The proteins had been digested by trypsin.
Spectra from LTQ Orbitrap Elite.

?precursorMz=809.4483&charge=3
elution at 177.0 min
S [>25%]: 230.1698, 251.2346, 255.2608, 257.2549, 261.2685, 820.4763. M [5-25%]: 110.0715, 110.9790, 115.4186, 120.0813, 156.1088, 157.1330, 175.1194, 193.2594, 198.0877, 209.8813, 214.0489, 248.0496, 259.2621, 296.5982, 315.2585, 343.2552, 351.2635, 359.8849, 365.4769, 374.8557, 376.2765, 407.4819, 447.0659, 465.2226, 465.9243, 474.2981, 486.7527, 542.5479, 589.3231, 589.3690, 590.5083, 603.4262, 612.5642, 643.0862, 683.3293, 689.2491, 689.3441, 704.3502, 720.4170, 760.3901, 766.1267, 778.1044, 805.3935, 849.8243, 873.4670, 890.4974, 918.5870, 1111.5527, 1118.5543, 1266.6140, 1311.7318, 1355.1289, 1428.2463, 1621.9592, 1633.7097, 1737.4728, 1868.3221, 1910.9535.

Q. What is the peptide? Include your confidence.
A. (tmt)-IMDDTLEAMK(tmt)PFAEK(tmt)
ID confidence: 99%

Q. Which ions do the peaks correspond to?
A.
cleaved tag: 230.1698
y5: 820.4763
a1: 315.2585
b1: 343.2552
b8: 1118.5543
b3: 589.3231
b5: 805.3935
b4: 704.3502
y1: 376.2765
y10: 1621.9592
y6++: 589.3690
b2: 474.2981
Imm-F: 120.0813